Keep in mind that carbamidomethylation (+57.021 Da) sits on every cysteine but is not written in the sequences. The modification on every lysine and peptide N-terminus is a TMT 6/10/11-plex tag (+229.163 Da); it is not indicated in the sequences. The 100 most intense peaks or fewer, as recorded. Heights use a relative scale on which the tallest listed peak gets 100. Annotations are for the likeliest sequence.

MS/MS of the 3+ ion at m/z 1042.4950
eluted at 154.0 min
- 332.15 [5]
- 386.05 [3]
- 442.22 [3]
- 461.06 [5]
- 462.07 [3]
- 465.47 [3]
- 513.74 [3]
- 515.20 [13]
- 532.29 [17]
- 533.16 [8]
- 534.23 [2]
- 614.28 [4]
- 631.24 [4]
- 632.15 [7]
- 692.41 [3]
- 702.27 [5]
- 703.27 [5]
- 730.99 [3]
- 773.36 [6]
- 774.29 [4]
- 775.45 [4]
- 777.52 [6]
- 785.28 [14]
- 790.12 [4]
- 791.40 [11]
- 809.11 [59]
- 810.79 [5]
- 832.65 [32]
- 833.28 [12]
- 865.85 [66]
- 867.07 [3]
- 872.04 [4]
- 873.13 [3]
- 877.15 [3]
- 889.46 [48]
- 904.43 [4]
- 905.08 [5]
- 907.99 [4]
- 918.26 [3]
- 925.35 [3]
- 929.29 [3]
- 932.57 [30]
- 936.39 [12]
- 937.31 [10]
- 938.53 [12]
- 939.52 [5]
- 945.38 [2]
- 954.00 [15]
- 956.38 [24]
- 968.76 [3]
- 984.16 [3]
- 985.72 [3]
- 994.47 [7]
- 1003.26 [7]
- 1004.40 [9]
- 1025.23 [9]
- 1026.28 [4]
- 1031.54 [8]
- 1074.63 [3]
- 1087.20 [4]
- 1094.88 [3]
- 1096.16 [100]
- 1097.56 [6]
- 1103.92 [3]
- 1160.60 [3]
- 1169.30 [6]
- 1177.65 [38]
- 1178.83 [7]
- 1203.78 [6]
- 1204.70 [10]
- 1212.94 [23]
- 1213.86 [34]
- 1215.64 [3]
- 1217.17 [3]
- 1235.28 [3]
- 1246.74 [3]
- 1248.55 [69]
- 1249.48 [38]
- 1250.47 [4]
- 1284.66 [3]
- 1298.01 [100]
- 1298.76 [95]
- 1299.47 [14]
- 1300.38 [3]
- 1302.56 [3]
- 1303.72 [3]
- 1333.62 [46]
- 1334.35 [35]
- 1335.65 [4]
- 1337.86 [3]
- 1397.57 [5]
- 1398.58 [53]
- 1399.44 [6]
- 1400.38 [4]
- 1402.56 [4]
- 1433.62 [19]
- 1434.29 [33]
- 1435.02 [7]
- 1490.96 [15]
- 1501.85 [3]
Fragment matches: 332.15 is y3, 461.06 is y4, 532.29 is y5, 631.24 is y6, 702.27 is y7, 936.39 is y9, 692.41 is b4, 791.40 is b5, 1212.94 is b19^2, 1248.55 is b20^2, 1298.01 is b21^2, 1333.62 is b22^2, 1397.57 is b23^2, 1433.62 is b24^2, 515.20 is y5-NH3, 533.16 is y5 isotope
Proposed peptides: {"YAQ(+0.98)VVPEMTDHPDYEAIYAAVAEANQ": "85%"}
Modifications: deamidation on Q3
Formula: C136[13C]4H206N31[15N]O47S
Precursor error: +3.0 ppm
Matched intensity: 25%
Cleavages seen: 9 of 25
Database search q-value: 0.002
From protein: Thiol peroxidase (PAPYR_3549, A0ABQ8UNY7)
Protein positions: 146-171
Organism: Paratrimastix pyriformis
Neutral mass: 3124.463 Da
Residues whose order the peaks leave open: Y1-V4, P6-I17, Y18-A19, N25-Q26

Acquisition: Species of origin: Paratrimastix pyriformis. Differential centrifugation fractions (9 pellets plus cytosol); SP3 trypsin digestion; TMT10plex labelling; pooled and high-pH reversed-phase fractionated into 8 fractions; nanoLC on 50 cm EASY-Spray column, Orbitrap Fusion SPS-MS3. The sample: material: cells; tmt channels: differential centrifugation subcellular fractions (LOPIT). Protease: trypsin. Instrument used: Orbitrap Fusion. Fragmentation used: CID. Fragment masses are of low resolution, good to about 0.5 m/z.